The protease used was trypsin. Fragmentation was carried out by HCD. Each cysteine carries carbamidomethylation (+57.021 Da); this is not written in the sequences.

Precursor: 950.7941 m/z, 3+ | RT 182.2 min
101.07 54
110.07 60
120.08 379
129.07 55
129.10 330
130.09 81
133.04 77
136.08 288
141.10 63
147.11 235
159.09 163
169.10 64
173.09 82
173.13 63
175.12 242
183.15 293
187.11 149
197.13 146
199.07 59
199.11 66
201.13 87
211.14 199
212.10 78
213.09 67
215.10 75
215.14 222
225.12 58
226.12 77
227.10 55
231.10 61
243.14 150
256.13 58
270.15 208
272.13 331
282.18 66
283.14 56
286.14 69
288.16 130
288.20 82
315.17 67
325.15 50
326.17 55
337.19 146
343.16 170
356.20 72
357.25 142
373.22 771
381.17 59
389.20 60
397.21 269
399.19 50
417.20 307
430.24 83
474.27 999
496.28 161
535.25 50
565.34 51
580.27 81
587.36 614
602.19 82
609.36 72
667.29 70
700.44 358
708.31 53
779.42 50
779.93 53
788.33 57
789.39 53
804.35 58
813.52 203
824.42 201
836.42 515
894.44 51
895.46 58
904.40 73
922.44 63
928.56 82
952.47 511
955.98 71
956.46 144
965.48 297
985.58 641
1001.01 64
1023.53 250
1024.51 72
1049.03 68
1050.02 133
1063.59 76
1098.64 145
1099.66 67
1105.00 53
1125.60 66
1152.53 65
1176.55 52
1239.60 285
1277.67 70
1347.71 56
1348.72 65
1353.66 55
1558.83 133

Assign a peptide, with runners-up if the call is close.
SSLQ[+0.9840]YSSPAPDGCGDQTLGDLLLTPTR
Confidence: 99%

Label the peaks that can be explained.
[(474.27, "y4"), (373.22, "y3"), (985.58, "y9"), (587.36, "y5"), (700.44, "y6"), (272.13, "internal SSP"), (417.20, "b4"), (136.08, "imm(Y)"), (175.12, "y1"), (270.15, "b3-H2O"), (813.52, "y7"), (343.16, "internal SSPA"), (956.46, "y18-NH3++"), (288.16, "b3"), (602.19, "internal PDGCGD"), (928.56, "y8"), (580.27, "b5"), (133.04, "imm(C(cam))"), (356.20, "y3-NH3"), (955.98, "y18-H2O++"), (667.29, "b6"), (286.14, "internal LGD"), (1049.03, "y20++"), (389.20, "a4"), (256.13, "internal SPA"), (101.07, "imm(Q)"), (399.19, "b4-H2O")]

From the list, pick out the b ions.
b3, b4, b5 and b6.

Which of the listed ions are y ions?
y1, y3, y4, y5, y6, y7, y8, y9 and y20.

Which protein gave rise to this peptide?
Trifunctional purine biosynthetic protein adenosine-3 (GART, P22102), residues 634 to 660.